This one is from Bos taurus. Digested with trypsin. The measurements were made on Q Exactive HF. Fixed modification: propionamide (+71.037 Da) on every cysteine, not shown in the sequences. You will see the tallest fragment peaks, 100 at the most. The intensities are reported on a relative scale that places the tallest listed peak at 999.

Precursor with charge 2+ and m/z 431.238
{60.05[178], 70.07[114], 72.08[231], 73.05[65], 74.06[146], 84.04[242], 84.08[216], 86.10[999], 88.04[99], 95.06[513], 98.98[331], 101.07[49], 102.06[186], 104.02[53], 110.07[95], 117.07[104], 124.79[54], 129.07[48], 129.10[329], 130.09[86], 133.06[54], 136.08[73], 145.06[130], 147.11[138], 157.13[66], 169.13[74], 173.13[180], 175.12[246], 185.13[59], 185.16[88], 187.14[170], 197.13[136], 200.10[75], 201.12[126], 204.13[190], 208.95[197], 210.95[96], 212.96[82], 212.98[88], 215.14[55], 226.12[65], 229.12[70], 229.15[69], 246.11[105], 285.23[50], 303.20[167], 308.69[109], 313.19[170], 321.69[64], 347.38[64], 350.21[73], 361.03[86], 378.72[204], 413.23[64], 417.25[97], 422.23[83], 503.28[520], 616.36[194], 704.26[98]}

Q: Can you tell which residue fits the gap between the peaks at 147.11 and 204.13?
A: The gap amounts to 57.02; the matching residue is glycine (G) at residue mass 57.02.

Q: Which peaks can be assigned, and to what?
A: {"147.11": "y1 +K", "204.13": "y2 +G", "303.20": "y3 +V", "503.28": "y5 +AE", "616.36": "y6 +I", "308.69": "y6^2+", "145.06": "b2 +SG", "246.11": "b3 +T", "129.10": "y1-H2O", "130.09": "y1-NH3", "350.21": "y7-H2O^2+", "378.72": "y8-H2O^2+", "60.05": "a1", "117.07": "a2", "422.23": "prec-H2O^2+", "72.08": "immonium V", "74.06": "immonium T", "84.04": "immonium E-H2O", "84.08": "immonium K-NH3", "86.10": "immonium L/I", "102.06": "immonium E"}

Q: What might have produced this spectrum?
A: SGTIAEVGK
Confidence: 0.99

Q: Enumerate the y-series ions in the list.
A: y1, y2, y3, y5 and y6.

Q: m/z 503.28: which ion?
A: It is y5 at m/z 503.28: the last 5 residues (AEVGK), charge 1+.

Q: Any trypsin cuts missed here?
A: Zero.